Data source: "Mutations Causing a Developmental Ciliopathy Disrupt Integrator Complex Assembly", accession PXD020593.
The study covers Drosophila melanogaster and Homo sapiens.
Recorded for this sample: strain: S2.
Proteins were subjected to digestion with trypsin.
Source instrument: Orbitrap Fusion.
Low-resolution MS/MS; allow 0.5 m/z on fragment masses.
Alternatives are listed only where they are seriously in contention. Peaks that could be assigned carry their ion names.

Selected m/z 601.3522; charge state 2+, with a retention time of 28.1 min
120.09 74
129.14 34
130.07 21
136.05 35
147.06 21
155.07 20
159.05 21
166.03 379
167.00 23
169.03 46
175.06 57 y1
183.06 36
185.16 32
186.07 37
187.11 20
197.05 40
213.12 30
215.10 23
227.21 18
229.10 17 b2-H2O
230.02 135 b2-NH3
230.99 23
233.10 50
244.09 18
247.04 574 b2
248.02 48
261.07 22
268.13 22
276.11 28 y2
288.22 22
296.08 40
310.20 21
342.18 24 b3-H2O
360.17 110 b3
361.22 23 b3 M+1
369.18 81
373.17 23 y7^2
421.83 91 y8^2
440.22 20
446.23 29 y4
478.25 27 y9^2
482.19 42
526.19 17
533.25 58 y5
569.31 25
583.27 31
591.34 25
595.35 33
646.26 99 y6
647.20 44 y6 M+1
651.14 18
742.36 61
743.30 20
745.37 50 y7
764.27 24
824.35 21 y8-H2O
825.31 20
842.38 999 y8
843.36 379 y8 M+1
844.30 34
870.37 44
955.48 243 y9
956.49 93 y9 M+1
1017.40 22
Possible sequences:
* VM(+15.99)IPVLSGLTR	confident
Monoisotopic mass: 1200.6900 Da
Explained intensity: 65%
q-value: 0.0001
Taxon: Drosophila melanogaster
Order taken from the database: V1-M2, G8-L9